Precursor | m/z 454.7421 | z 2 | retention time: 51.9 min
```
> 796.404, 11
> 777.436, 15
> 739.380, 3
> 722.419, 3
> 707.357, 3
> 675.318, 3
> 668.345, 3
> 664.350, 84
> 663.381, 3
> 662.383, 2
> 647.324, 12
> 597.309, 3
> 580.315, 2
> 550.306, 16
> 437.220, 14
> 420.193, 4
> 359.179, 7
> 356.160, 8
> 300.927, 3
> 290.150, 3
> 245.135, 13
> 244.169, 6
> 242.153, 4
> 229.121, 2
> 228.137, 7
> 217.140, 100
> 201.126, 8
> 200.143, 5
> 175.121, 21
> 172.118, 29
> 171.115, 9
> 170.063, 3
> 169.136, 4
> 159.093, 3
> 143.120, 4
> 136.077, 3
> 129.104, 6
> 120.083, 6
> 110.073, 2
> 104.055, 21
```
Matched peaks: 175.121 is y1 +R, 290.150 is y2 +D, 437.220 is y3 +F, 550.306 is y4 +L, 664.350 is y5 +N, 777.436 is y6 +I, 245.135 is b2 +MI, 359.179 is b3 +N, 420.193 is y3-17, 647.324 is y5-17, 217.140 is a2, 200.143 is internal IN-28, 228.137 is internal IN, 104.055 is Imm-M, 120.083 is Imm-F
Call: MINLFDR [99%]
Modified residues: none | Chemical formula: C40H65N11O11S | Matched intensity: 71% | Bonds covered: 6 of 6 | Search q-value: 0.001 | Protein: UDP-N-acetylglucosamine--peptide N-acetylglucosaminyltransferase stabilizing protein GtfB (gtfB, A0ABM9V662) | Protein positions: 1-7 | Protein's organism: Leuconostoc gasicomitatum

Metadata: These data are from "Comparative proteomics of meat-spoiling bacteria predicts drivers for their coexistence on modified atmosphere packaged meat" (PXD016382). Sample conditions: material: bacterial cells; medium: meat simulation medium; time: exponential growth phase. Digested with trypsin. Recorded with HCD fragmentation (instrument: Q Exactive HF-X).